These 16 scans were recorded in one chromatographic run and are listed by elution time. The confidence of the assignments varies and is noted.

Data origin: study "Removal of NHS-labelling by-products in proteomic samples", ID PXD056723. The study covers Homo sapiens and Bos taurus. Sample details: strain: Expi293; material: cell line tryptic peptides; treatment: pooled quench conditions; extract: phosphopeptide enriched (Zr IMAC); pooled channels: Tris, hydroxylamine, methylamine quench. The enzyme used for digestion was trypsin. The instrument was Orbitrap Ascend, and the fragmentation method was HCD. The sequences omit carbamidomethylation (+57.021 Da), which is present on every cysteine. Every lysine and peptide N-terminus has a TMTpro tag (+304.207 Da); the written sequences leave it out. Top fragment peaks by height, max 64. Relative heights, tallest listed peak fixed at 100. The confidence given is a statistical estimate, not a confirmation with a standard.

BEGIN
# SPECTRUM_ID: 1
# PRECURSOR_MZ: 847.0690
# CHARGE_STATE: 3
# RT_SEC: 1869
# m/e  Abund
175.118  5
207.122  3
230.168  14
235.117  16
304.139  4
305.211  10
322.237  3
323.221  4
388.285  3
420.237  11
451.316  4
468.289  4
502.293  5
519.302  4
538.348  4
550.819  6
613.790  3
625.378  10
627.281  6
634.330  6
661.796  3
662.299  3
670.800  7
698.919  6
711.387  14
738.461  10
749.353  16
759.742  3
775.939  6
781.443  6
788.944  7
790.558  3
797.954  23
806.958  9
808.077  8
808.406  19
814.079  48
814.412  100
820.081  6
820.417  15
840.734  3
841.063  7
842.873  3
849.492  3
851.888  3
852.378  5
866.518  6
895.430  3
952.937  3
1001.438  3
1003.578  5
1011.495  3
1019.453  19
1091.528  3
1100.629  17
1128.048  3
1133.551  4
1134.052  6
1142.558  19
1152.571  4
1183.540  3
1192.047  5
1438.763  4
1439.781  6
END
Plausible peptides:
  DVDDGSGS(ph)PHSPHQLSSK selected as M+1	0.75
  DVDDGS(ph)GSPHSPHQLSSK selected as M+1	0.25
Annotation, assuming the first:
814.41 prec-H3PO4+++ 13C
814.08 prec-H3PO4+++
1019.45 b8-H3PO4+
1100.63 y7+
235.12 PH internal
749.35 b4+
711.39 y10++
420.24 b1+
738.46 y4+
625.38 y3+
305.21 cleaved tag
841.06 prec-NH3+++
670.80 b11-H3PO4++
550.82 y7++
866.52 y5+
634.33 b3+
627.28 b10-H3PO4++
502.29 y6++
1003.58 y6+
451.32 y1+
538.35 y2+
519.30 b2+
207.12 PH-CO internal
840.73 prec-H2O+++
1001.44 y16-H2O++
849.49 y5-NH3+
895.43 y14++
952.94 y15++
851.89 b14-H3PO4++

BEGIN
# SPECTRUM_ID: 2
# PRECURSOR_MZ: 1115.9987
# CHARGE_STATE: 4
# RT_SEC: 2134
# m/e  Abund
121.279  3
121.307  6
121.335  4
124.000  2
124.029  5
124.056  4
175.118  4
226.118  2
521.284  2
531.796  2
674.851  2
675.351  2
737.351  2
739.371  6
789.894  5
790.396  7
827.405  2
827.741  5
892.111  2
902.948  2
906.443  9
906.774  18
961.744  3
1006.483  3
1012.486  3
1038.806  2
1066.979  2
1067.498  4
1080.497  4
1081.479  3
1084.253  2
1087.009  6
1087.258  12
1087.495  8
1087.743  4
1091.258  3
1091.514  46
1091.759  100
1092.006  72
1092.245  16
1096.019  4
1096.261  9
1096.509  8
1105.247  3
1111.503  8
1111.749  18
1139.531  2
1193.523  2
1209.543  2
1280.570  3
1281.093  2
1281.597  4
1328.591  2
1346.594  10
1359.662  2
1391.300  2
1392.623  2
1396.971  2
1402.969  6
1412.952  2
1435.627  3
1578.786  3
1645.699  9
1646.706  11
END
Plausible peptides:
  TDRVGVEASEETPQTSSSSARPGT(ph)PSDHQSQEASQFER selected as M+1	0.25
  TDRVGVEASEETPQTS(ph)SSSARPGTPSDHQSQEASQFER selected as M+1	0.15
  TDRVGVEASEETPQTSS(ph)SSARPGTPSDHQSQEASQFER selected as M+1	0.15
  TDRVGVEASEETPQTSSSS(ph)ARPGTPSDHQSQEASQFER selected as M+1	0.15
Annotation, assuming the first:
1091.76 prec-H3PO4++++ 13C2
1092.01 prec-H3PO4++++ 13C3
1091.51 prec-H3PO4++++ 13C
1111.75 prec-NH3++++ 13C
1646.71 y14+ 13C
1346.59 y11+
1645.70 y14+
1111.50 prec-NH3++++
790.40 b12++ 13C
739.37 b11++
827.74 b21+++ 13C
789.89 b12++
175.12 y1+
1091.26 prec-H3PO4++++
1081.48 y9+
1578.79 b12+
737.35 y6+
1392.62 y26-H3PO4++
1209.54 y10+
1328.59 y11-H2O+
1038.81 b27+++
675.35 b10++ 13C
521.28 b2+
674.85 b10++
226.12 y3++
827.41 b21+++

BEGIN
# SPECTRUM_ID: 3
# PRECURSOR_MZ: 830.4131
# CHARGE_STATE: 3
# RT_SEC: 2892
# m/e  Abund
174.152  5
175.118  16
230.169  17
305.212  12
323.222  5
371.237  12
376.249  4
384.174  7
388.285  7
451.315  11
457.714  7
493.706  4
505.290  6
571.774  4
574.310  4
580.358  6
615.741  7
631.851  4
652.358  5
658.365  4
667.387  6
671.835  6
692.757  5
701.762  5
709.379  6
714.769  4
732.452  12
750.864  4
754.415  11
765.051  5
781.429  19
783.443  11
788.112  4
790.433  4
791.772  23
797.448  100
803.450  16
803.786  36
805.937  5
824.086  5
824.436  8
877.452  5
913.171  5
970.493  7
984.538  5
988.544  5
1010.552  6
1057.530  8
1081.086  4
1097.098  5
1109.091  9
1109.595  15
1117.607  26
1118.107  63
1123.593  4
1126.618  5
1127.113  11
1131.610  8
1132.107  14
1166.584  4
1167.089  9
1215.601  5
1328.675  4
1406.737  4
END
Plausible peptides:
  RTGSSSS(ph)ILSASSESSEK selected as M+1	0.35
  RTGSSS(ph)SILSASSESSEK selected as M+1	0.30
  RTGSS(ph)SSILSASSESSEK selected as M+1	0.15
  RTGS(ph)SSSILSASSESSEK selected as M+1	0.05
Annotation, assuming the first:
305.21 cleaved tag
451.32 y1+
754.42 y4+
1057.53 y7+
970.49 y6+
580.36 y2+
667.39 y3+
671.84 b10-H2O++
824.09 prec-H2O+++
1215.60 y9+
750.86 b12-H2O++
631.85 b10-H3PO4++
571.77 b8-H2O++
1328.68 y10+

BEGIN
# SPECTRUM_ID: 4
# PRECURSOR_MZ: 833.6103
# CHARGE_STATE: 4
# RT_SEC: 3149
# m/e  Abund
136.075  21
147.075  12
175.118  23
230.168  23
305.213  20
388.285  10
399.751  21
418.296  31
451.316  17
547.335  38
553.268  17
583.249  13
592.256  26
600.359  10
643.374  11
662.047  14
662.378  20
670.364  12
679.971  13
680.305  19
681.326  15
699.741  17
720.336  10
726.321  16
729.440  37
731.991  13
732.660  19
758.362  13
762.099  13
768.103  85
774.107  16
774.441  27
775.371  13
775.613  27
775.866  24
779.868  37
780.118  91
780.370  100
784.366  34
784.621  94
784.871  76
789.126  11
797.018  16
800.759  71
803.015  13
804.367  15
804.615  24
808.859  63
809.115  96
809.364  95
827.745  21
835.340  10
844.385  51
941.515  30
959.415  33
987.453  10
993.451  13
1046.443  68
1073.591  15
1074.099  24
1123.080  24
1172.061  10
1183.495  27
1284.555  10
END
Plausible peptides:
  LEIS(ph)PDSS(ph)PERAHYTHSDYQYSQR selected as M+1	0.70
  LEIS(ph)PDS(ph)SPERAHYTHSDYQYSQR selected as M+1	0.20
  LEIS(ph)PDSSPERAHY(ph)THSDYQYSQR selected as M+1	0.10
Annotation, assuming the first:
809.12 prec-H3PO4++++ 13C
809.36 prec-H3PO4++++ 13C2
1046.44 y8+
808.86 prec-H3PO4++++
844.39 y6+
547.34 b2+
729.44 b4-H3PO4+
959.42 y7+
418.30 b1+
941.52 b6-H3PO4+
1183.50 y9+
592.26 y9++
175.12 y1+
136.08 immonium Y
305.21 cleaved tag
680.31 y16+++ 13C
553.27 y4+
681.33 y5+
583.25 y9-H2O++
679.97 y16+++
1284.56 y10+
835.34 y20+++

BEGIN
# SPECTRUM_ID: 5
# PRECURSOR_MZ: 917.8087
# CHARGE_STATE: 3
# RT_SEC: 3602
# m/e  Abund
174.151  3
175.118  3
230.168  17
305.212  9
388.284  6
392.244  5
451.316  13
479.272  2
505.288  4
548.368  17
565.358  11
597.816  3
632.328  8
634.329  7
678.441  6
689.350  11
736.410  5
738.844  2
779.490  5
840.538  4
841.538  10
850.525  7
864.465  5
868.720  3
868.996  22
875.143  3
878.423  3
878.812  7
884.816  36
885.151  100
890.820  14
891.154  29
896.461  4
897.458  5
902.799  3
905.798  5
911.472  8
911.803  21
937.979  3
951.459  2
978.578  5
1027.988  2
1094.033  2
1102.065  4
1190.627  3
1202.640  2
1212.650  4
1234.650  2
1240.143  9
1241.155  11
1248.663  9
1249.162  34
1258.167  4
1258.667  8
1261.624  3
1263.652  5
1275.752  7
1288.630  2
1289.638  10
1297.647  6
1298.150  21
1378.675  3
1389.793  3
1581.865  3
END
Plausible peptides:
  SSSGLQSSRS(ph)NPSIQATLNK selected as M+1	0.80
  SSSGLQS(ph)SRSNPSIQATLNK selected as M+1	0.10
  SSSGLQSS(ph)RSNPSIQATLNK selected as M+1	0.10
Annotation, assuming the first:
885.15 prec-H3PO4+++ 13C
884.82 prec-H3PO4+++
911.80 prec-NH3+++
451.32 y1+
565.36 y2+
689.35 b11-H3PO4++
305.21 cleaved tag
632.33 b10-H3PO4++
911.47 prec-H2O+++
1275.75 y9+
850.53 y5+
678.44 y3+
864.47 b6+
1263.65 b10-H3PO4+
779.49 y4+
736.41 b5+
392.24 b1+
978.58 y6+
1389.79 y10+
597.82 b9++
479.27 b2+
1027.99 b17-H2O++

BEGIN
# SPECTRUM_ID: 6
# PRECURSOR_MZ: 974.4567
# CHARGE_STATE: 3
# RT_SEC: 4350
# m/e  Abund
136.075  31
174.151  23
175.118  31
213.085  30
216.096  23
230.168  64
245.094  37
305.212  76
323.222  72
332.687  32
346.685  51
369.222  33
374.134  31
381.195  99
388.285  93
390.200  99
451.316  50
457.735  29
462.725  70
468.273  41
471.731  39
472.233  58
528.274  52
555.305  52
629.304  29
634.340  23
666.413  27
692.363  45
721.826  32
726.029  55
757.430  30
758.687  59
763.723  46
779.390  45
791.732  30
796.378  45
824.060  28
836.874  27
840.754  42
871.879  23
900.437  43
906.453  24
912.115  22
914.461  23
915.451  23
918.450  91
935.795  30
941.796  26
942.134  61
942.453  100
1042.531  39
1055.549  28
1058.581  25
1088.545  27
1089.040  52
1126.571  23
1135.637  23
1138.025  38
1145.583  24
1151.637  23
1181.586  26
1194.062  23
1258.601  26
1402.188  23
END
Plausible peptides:
  YSHSYLSDS(ph)DTEAKLTETNA selected as M+1	0.45
  YSHSYLSDSDT(ph)EAKLTETNA selected as M+1	0.15
  YSHSYLS(ph)DSDTEAKLTETNA selected as M+1	0.05
Annotation, assuming the first:
942.45 b5+
381.20 b4-H2O++
390.20 b4++
305.21 cleaved tag
462.73 b5-H2O++
472.23 b5++ 13C
528.27 b6++
555.31 b2+
346.69 b3++
779.39 b4+
692.36 b3+
468.27 b1+
471.73 b5++
136.08 immonium Y
629.30 b8++
914.46 a5+
871.88 b13-H3PO4++

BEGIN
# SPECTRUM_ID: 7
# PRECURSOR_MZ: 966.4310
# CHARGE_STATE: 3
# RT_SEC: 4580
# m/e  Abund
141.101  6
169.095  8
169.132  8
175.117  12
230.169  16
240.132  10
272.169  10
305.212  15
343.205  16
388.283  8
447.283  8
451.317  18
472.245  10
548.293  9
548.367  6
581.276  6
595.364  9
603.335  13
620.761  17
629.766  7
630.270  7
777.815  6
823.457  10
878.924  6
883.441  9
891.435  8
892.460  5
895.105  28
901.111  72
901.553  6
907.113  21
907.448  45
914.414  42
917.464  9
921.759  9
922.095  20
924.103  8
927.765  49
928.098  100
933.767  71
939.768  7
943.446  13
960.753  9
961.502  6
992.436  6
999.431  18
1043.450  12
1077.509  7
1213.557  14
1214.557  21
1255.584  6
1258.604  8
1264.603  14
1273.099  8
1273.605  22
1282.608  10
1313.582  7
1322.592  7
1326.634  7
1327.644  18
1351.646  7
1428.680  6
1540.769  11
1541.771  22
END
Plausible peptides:
  SSS(ph)TRS(ph)GGGDLTLGLEPSEEEAPR selected as M+1	0.20
  S(ph)SSTRS(ph)GGGDLTLGLEPSEEEAPR selected as M+1	0.15
  SS(ph)STRS(ph)GGGDLTLGLEPSEEEAPR selected as M+1	0.15
  SSS(ph)T(ph)RSGGGDLTLGLEPSEEEAPR selected as M+1	0.10
Annotation, assuming the first:
914.41 y8+
1541.77 y14+ 13C
1214.56 y11+ 13C
1327.64 y12+ 13C
343.21 y3+
305.21 cleaved tag
1213.56 y11+
175.12 y1+
1043.45 y9+
1540.77 y14+
272.17 y2+
472.25 y4+
548.29 b3-H3PO4+
1326.63 y12+
630.27 b10-H3PO4++ 13C
629.77 b10-H3PO4++

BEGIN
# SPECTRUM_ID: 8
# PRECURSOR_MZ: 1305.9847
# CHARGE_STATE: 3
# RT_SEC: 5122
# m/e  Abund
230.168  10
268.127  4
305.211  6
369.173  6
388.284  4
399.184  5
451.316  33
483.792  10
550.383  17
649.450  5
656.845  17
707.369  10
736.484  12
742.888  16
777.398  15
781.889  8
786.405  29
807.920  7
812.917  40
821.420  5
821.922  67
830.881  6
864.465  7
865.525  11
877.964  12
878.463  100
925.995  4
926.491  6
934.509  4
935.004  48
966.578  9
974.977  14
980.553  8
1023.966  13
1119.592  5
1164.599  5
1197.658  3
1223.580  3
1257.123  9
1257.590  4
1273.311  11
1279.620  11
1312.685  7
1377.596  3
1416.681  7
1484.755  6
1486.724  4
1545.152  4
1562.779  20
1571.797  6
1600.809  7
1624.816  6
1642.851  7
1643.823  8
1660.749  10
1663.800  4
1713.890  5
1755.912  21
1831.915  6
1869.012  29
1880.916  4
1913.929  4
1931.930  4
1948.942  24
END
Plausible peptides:
  NKDSGSDTASAIIPSTTPSVDS(ph)DDESVVK selected as M+1	0.98
Elemental formula: C143[13C]21H272N35[15N]6O65P
Share of listed intensity explained: 81%
Annotation:
878.46 b12++
821.92 b11++
935.00 b13++
812.92 b11-H2O++
451.32 y1+
786.41 b10++
1869.01 b13+
1948.94 y16-H3PO4+
1755.91 b12+
1562.78 y12-H3PO4+
550.38 y2+
656.85 b7++
742.89 b9++
777.40 b10-H2O++
974.98 y16-H3PO4++
1023.97 y16++
736.48 y4+
1279.62 y9-H3PO4+
865.53 y5+
483.79 b3++
707.37 b8++
1660.75 y12+
966.58 b3+
781.89 y12-H3PO4++
980.55 y6+
1312.69 b7+
1642.85 b11+
830.88 y12++
1624.82 b11-H2O+
926.49 b13-NH3++
305.21 cleaved tag
1571.80 b10+
649.45 y3+
399.18 PSVD internal
1164.60 y8-H3PO4+
926.00 b13-H2O++
1377.60 y9+
1197.66 b6+

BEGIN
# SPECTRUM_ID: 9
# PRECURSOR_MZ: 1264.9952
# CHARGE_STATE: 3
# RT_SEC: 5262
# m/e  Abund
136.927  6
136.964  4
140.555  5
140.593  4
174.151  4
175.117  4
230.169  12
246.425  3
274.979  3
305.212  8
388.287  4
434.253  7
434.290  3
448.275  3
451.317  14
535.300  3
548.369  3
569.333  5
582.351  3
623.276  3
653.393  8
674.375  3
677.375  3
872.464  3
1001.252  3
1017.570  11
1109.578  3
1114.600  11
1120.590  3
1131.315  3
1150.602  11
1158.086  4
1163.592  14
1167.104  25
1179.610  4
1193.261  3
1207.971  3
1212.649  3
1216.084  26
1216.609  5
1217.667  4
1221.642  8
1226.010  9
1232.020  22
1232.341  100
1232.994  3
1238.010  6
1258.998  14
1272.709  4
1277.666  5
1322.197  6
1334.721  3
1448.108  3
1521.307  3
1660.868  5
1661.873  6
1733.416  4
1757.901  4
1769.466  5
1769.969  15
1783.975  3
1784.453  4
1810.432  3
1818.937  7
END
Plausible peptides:
  ETAAGGLTLKEERS(ph)PQTLAPVGEDAMK selected as M+1	0.80
  ETAAGGLT(ph)LKEERSPQTLAPVGEDAMK selected as M+1	0.10
Annotation, assuming the first:
451.32 y1+
1259.00 prec-NH3+++
1017.57 b14-H3PO4++
1150.60 y8+
305.21 cleaved tag
1221.64 y9+
653.39 y3+
434.25 b1+
1661.87 y13+ 13C
1277.67 b18-NH3++
1660.87 y13+
1272.71 b19-H3PO4++
1521.31 b24-H3PO4++
677.38 b4+
1334.72 y10+
582.35 y2+
535.30 b2+
434.29 y1-NH3+

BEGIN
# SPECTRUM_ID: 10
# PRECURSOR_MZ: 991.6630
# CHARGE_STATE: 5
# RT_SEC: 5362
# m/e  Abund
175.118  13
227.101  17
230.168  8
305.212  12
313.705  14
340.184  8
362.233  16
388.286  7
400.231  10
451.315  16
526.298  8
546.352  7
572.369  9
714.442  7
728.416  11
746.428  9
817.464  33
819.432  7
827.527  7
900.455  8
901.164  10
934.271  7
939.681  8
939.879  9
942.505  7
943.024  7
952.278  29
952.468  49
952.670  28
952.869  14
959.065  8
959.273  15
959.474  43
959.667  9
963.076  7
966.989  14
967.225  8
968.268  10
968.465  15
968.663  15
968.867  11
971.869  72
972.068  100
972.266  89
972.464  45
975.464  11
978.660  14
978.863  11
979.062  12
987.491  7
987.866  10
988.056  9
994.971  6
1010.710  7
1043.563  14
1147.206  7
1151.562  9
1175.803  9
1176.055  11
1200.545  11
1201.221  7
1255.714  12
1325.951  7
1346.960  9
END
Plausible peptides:
  GPLSSAPEIVHEDLKM(ox)GS(ph)DGESDQASATSSDEVQS(ph)PVRVR selected as M+2	0.20
  GPLSSAPEIVHEDLKM(ox)GSDGES(ph)DQASATSSDEVQS(ph)PVRVR selected as M+2	0.15
  GPLSSAPEIVHEDLKM(ox)GSDGESDQAS(ph)ATSSDEVQS(ph)PVRVR selected as M+2	0.15
  GPLSSAPEIVHEDLKM(ox)GSDGESDQASATSS(ph)DEVQS(ph)PVRVR selected as M+2	0.10
Annotation, assuming the first:
817.46 b6+
362.23 b1+
1043.56 b8+
313.71 y5++
175.12 y1+
305.21 cleaved tag
1255.71 b10+
728.42 b5-H2O+
987.87 prec-NH3^5
572.37 b3+
746.43 b5+
526.30 y9-H3PO4++
1201.22 b29+++

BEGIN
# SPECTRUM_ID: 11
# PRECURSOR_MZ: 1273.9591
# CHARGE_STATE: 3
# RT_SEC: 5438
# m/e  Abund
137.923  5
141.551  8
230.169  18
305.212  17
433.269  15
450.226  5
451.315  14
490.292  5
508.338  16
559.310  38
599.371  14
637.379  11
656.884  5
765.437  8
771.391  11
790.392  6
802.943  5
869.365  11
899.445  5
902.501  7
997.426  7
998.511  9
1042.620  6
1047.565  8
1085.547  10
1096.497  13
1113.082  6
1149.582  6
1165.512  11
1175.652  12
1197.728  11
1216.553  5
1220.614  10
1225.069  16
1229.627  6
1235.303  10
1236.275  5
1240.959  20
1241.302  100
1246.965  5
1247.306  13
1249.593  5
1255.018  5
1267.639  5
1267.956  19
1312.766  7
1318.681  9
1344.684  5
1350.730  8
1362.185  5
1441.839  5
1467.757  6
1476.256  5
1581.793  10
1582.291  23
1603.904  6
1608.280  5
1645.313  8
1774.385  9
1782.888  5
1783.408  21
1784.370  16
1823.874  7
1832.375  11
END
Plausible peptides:
  QGS(ph)PDQVSPVSEMTSTSLYQDKQEGK selected as M+1	0.98
Elemental formula: C141[13C]21H264N35[15N]6O59PS
Share of listed intensity explained: 63%
Annotation:
1241.30 prec-H3PO4+++ 13C
559.31 b3-H3PO4+
1582.29 y23++ 13C
1240.96 prec-H3PO4+++
1267.96 prec-NH3+++
305.21 cleaved tag
508.34 y2+
433.27 b1+
451.32 y1+
599.37 y5++
1096.50 b7+
869.37 b5+
1197.73 y5+
637.38 y3+
1165.51 b8-H2O+
771.39 b5-H3PO4+
1581.79 y23++
1220.61 y16++
1085.55 b8-H3PO4+
1318.68 y18++
998.51 b7-H3PO4+
765.44 y4+
902.50 y10++
997.43 b6+
1312.77 y6+
1603.90 y8+
1362.19 y19++
490.29 b2+
1267.64 prec-H2O+++
899.45 b6-H3PO4+
656.88 y6++

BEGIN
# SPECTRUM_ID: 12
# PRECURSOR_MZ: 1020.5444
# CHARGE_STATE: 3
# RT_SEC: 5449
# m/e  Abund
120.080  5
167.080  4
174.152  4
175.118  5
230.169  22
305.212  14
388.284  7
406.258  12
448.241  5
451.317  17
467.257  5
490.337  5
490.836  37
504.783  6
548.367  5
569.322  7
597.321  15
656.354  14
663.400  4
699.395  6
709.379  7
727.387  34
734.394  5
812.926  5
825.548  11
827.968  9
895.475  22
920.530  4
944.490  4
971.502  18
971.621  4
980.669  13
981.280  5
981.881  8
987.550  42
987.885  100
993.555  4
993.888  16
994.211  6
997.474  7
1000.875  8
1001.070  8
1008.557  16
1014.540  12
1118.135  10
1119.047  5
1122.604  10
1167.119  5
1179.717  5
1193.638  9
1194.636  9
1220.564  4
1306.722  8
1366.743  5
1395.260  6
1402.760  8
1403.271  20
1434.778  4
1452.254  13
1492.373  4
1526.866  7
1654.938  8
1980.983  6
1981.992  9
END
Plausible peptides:
  TYSAPAINAIQGGSFES(ph)PKK selected as M+1	0.98
Elemental formula: C116[13C]21H220N27[15N]6O42P
Share of listed intensity explained: 62%
Annotation:
987.89 prec-H3PO4+++ 13C
987.55 prec-H3PO4+++
490.84 y3++
727.39 b4+
895.48 b6+
451.32 y1+
1008.56 b7+
305.21 cleaved tag
656.35 b3+
980.67 y3+
1014.54 prec-NH3+++
406.26 b1+
1122.60 b8+
1981.99 b17-H3PO4+ 13C
1194.64 b9+ 13C
1193.64 b9+
827.97 y10-H3PO4++
1654.94 y10-H3PO4+
1306.72 b10+
709.38 b4-H2O+
1526.87 y9-H3PO4+
569.32 b2+
1980.98 b17-H3PO4+
699.40 a4+
812.93 y9++
467.26 PAINA internal
120.08 immonium F
663.40 y6-H3PO4++
1434.78 b11+

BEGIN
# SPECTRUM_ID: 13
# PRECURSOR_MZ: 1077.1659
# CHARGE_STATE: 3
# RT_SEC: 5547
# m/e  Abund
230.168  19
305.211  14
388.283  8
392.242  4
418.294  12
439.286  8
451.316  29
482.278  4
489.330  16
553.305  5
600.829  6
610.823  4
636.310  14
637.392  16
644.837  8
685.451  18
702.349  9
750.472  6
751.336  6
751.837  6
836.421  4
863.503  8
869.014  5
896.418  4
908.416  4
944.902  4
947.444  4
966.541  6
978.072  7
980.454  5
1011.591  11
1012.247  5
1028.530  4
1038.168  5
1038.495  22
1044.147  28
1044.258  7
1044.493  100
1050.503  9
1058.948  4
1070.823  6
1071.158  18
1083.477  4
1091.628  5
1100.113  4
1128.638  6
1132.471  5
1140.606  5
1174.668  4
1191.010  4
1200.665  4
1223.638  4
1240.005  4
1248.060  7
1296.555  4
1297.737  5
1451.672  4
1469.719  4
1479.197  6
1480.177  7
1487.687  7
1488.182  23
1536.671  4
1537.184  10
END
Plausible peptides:
  SEDSLLRNS(ph)DEEESASESELWK selected as M+1	0.98
Elemental formula: C120[13C]14H213N30[15N]4O55P
Share of listed intensity explained: 29%
Annotation:
451.32 y1+
1071.16 prec-NH3+++
637.39 y2+
305.21 cleaved tag
636.31 b3+
702.35 b10-H3PO4++
644.84 b9-H3PO4++
966.54 y5+
1070.82 prec-H2O+++
750.47 y3+
751.84 b10++ 13C
751.34 b10++
553.31 b7++
1191.01 b19-H3PO4++
1240.01 b19++
836.42 b5+
944.90 b13++
1296.56 b20++
392.24 b1+
1469.72 y10+
1058.95 b16-NH3++

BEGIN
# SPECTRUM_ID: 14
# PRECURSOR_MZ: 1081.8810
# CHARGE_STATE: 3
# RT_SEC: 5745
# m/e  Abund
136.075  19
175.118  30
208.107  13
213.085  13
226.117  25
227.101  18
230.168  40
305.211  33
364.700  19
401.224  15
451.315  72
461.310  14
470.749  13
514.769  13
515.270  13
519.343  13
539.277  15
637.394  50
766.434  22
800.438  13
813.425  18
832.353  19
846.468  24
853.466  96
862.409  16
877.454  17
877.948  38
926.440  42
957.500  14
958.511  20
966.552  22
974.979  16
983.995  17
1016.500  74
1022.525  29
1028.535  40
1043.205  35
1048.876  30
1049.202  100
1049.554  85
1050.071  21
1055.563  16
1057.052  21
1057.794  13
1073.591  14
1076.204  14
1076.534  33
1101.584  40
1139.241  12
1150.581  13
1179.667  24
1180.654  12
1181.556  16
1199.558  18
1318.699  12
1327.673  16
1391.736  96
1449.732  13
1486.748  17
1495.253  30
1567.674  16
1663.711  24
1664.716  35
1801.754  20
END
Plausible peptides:
  RQSST(ph)PSAPELGQQPDVNISEWK selected as M+1	0.60
  RQSS(ph)TPSAPELGQQPDVNISEWK selected as M+1	0.20
  RQS(ph)STPSAPELGQQPDVNISEWK selected as M+1	0.10
Annotation, assuming the first:
1049.20 prec-H3PO4+++ 13C
853.47 y4+
1391.74 y9+
451.32 y1+
637.39 y2+
926.44 b14++
1101.58 b8-H3PO4+
877.95 b14-H3PO4++ 13C
305.21 cleaved tag
1048.88 prec-H3PO4+++
1022.53 y15++
226.12 QP internal
1179.67 y7+
846.47 b5-H3PO4+
766.43 y3+
966.55 y5+
227.10 PE internal
1199.56 b8+
813.43 b13-H3PO4++
877.45 b14-H3PO4++
862.41 b13++
1181.56 b8-H2O+
1327.67 b10-H3PO4+
974.98 b15++
539.28 PDVNI internal
461.31 b1+
213.09 PD internal

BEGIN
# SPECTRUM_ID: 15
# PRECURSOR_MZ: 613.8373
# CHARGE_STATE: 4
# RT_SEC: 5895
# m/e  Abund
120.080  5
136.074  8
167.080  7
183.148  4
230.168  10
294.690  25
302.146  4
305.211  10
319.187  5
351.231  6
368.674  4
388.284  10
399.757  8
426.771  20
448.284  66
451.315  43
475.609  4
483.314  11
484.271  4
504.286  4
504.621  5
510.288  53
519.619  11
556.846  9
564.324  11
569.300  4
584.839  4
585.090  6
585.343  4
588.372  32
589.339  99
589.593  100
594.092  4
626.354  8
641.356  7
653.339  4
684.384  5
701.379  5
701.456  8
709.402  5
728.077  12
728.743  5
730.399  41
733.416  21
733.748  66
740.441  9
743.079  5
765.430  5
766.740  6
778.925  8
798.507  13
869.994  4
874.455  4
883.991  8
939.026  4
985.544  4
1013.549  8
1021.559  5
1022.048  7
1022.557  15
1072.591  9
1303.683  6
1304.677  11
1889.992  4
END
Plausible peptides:
  KDLFDYS(ph)PPLHK	0.99
Elemental formula: C93[13C]21H178N19[15N]6O31P
Share of listed intensity explained: 58%
Annotation:
589.59 prec-H3PO4++++ 13C
589.34 prec-H3PO4++++
448.28 y5++
451.32 y1+
730.40 b7-H3PO4++
588.37 y2+
294.69 y2++
426.77 b2++
798.51 y4+
564.32 y7-H3PO4++
483.31 b3++
305.21 cleaved tag
556.85 b4++
136.07 immonium Y
701.46 y3+
778.93 b8-H3PO4++
883.99 b10-H3PO4++
399.76 y4++
351.23 y3++
120.08 immonium F

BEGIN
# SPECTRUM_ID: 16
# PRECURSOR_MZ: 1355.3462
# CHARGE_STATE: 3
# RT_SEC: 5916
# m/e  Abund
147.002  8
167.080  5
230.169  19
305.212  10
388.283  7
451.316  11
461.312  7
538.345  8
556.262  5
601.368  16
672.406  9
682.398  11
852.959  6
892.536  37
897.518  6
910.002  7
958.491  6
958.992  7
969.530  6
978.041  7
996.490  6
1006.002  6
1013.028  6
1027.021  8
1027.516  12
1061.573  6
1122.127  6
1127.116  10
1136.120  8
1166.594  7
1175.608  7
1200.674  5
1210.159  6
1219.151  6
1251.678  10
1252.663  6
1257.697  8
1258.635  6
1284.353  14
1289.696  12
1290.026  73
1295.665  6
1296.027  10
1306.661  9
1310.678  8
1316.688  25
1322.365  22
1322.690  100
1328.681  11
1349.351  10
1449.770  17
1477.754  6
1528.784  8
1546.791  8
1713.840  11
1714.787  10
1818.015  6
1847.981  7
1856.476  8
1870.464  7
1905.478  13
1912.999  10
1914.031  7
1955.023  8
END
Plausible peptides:
  RAS(ph)AGPAPGPVVTAEGLHPSLPS(ph)PTGNSTPLGSSK selected as M+1	0.80
Annotation:
1322.69 prec-H3PO4+++ 13C
892.54 y6+
1322.37 prec-H3PO4+++
1449.77 y12+
601.37 b3-H3PO4+
1027.52 b18++ 13C
682.40 y4+
1713.84 y14+
451.32 y1+
305.21 cleaved tag
1349.35 prec-NH3+++
1251.68 y10+
1913.00 y17-H3PO4+
672.41 b4-H3PO4+
1027.02 b18++
538.35 y2+
1310.68 y24-H3PO4++
1528.78 b13-NH3+
958.99 b17++ 13C
1175.61 b21++
461.31 b1+
1166.59 b21-H2O++
978.04 b18-H3PO4++
852.96 b16-H3PO4++
1258.64 b23-H3PO4++
1818.02 b17-H3PO4+
1006.00 y17++
1477.75 y27-NH3++
897.52 b7-H3PO4+
958.49 b17++